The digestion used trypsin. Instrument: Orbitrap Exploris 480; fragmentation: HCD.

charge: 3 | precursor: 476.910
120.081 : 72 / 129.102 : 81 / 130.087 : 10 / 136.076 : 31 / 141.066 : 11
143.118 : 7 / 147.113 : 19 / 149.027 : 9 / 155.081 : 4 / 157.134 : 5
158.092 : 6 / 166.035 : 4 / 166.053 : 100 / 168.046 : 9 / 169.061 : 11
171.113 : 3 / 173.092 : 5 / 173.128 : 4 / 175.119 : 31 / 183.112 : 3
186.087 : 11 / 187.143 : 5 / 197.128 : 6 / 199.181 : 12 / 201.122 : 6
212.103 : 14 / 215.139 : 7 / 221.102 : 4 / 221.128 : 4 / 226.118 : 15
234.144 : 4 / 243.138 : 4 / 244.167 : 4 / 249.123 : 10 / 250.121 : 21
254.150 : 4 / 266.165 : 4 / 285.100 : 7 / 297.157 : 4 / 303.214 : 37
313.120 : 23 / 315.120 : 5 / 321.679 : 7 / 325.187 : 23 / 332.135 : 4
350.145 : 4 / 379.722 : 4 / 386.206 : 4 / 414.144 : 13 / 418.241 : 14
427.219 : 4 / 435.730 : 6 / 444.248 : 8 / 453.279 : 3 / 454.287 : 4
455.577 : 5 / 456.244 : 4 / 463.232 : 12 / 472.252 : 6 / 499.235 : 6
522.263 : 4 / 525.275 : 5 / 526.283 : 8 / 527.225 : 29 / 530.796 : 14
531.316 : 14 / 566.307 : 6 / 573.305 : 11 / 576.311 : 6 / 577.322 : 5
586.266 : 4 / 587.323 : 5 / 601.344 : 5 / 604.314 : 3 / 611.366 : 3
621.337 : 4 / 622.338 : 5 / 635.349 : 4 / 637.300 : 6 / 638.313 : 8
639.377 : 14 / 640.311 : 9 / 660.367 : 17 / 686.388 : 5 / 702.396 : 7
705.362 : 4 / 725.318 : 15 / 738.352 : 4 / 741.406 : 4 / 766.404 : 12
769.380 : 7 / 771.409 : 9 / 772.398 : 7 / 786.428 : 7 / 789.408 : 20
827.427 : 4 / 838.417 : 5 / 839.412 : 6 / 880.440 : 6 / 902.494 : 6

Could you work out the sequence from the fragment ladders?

With m/z 476.910 and charge 3+, the precursor has a neutral mass of 1427.708 Da.

y ladder, starting at 19.018 for water plus a proton, read from the C-terminus:
y1 175.119: +156.101 = R
y2 303.214: +128.095 = K
y3 418.241: +115.027 = D
y5 660.367: +242.126 = a gap that could be E + L/I, or K + N
y6 789.408: +129.041 = E
y7 902.494: +113.086 = L/I
Interval from the last y ion to the full peptide (MH+): 526.22 = a stretch of undetermined residues

b series (read from the N-terminus; start 1.007, a proton):
b2 285.100: +284.093 = a gap that could be H + M(+15.99)
b3 414.144: +129.044 = E
b4 527.225: +113.081 = L/I
b5 640.311: +113.086 = L/I

These singly charged ions give only part of the sequence: (284.093 Da)ELLE(242.126 Da)DKR. L stands for leucine or isoleucine, which have the same mass.

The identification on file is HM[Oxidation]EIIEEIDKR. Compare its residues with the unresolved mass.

- HM[Oxidation]: calculated 284.094, observed 284.093
- EI: calculated 242.127, observed 242.126
Its calculated mass is 1427.708 Da, and the precursor gives 1427.708.

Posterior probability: 0.99
Fragment matches:
ion	m/z
y2	303.214
y1	175.119
b4	527.225
y6	789.408
y5	660.367
y3	418.241
b3	414.144
b4-CH4SO	463.232
b5	640.311
b2	285.100
y5-H2O^2	321.679
a4	499.235
y1-NH3	158.092
b5-CH4SO	576.311
y7	902.494
p-CH4SO^3	455.577
b2-CH4SO	221.102
y4^2	266.165
b3-CH4SO	350.145
y6-H2O^2	386.206